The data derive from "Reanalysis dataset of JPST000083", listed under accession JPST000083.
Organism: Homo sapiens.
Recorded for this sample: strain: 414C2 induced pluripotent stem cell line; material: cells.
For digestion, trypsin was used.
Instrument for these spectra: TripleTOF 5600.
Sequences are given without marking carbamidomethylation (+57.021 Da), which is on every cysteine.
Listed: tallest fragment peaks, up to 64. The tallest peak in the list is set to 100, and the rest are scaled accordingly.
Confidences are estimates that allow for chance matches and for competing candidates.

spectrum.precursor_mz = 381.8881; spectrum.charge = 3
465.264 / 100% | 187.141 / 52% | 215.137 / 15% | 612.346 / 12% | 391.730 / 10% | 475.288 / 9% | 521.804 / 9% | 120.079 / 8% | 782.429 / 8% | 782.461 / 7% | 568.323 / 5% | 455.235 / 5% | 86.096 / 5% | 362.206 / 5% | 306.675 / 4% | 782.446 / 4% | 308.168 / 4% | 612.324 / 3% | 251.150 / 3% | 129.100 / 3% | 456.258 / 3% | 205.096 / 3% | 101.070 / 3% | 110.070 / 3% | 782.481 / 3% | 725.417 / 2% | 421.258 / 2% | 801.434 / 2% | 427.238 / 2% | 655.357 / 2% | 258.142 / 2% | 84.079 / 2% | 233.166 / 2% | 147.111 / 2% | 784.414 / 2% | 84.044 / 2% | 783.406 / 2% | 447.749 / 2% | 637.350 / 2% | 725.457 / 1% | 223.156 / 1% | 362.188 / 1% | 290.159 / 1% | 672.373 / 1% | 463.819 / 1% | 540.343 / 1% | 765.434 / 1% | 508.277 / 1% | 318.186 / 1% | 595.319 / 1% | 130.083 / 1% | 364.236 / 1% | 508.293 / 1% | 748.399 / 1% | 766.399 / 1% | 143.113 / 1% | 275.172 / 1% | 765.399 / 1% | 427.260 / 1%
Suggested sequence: TLFGLHLSQK (confidence 0.99)
PTMs: none
Elemental formula: C53H86N14O14
Precursor mass error: -2.0 ppm
Intensity explained: 83%
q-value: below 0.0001
Measured neutral mass: 1142.642 Da
Order taken from the database: none
Fragment annotation:
* 84.044 = imm. Q-NH3
* 86.096 = imm. L/I
* 101.070 = imm. Q
* 110.070 = imm. H
* 120.079 = imm. F
* 129.100 = y(1)-H2O
* 147.111 = y(1)
* 187.141 = a(2)
* 205.096 = int. FG
* 215.137 = b(2)
* 223.156 = int. LH-CO
* 251.150 = int. LH
* 258.142 = y(2)-NH3
* 275.172 = y(2)
* 306.675 = y(5)²⁺
* 308.168 = int. GLH
* 362.206 = b(3)
* 364.236 = int. LHL
* 391.730 = b(7)²⁺
* 455.235 = int. FGLH
* 456.258 = y(8)-H2O²⁺
* 465.264 = y(8)²⁺
* 475.288 = y(4)
* 521.804 = y(9)²⁺
* 595.319 = y(5)-NH3
* 612.346 = y(5)
* 725.417 = y(6)
* 765.434 = y(7)-NH3
* 782.446 = y(7)
* 782.461 = b(7)